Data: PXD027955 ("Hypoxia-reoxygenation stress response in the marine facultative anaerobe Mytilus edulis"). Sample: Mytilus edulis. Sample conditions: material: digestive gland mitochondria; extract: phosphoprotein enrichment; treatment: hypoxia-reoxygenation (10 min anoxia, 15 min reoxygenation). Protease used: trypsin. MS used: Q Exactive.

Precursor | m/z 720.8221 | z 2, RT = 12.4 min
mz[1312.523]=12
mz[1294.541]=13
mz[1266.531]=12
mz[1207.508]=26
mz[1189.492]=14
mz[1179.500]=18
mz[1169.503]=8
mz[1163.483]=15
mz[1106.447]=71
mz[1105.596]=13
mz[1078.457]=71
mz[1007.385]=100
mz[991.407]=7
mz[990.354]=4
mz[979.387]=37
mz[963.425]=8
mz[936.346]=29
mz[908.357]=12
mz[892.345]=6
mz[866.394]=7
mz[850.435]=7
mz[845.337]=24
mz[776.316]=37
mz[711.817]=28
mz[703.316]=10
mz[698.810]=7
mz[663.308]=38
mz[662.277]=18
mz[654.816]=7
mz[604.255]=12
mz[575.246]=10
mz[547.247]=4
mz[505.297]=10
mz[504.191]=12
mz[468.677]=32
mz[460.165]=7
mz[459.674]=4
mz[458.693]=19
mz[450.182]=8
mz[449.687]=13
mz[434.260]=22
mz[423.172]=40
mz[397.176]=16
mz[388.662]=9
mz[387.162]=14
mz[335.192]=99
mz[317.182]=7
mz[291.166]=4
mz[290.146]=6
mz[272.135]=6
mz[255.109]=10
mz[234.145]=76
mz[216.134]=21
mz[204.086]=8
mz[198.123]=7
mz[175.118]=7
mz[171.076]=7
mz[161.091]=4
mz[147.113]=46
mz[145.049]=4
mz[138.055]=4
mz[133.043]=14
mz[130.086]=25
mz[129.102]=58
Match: DRDSTSNC[Carbamidomethyl]AVTSK
P(correct): 99%
Modifications: carbamidomethylation on C8; Calculated mass: 1439.6311 Da; Intensity explained: 79%; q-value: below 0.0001; Species: Mytilus edulis; Observed mass: 1439.630 Da; Residues whose order the peaks leave open: S4-T5
Peak assignments: 147.113 -> y1, 234.145 -> y2, 335.192 -> y3, 434.260 -> y4, 505.297 -> y5, 1169.503 -> y11, 663.308 -> y12^2+, 272.135 -> b2, 387.162 -> b3, 575.246 -> b5, 662.277 -> b6, 776.316 -> b7, 388.662 -> b7^2+, 936.346 -> b8, 468.677 -> b8^2+, 1007.385 -> b9, 504.191 -> b9^2+, 1106.447 -> b10, 1207.508 -> b11, 604.255 -> b11^2+, 1294.541 -> b12, 129.102 -> y1-H2O, 130.086 -> y1-NH3, 216.134 -> y2-H2O, 317.182 -> y3-H2O, 255.109 -> b2-NH3, 459.674 -> b8-H2O^2+, 460.165 -> b8-NH3^2+, 990.354 -> b9-NH3, 1189.492 -> b11-H2O, 547.247 -> a5, 908.357 -> a8, 979.387 -> a9, 1078.457 -> a10, 1179.500 -> a11, 1266.531 -> a12, 711.817 -> prec-H2O^2+, 133.043 -> imm. C(cam)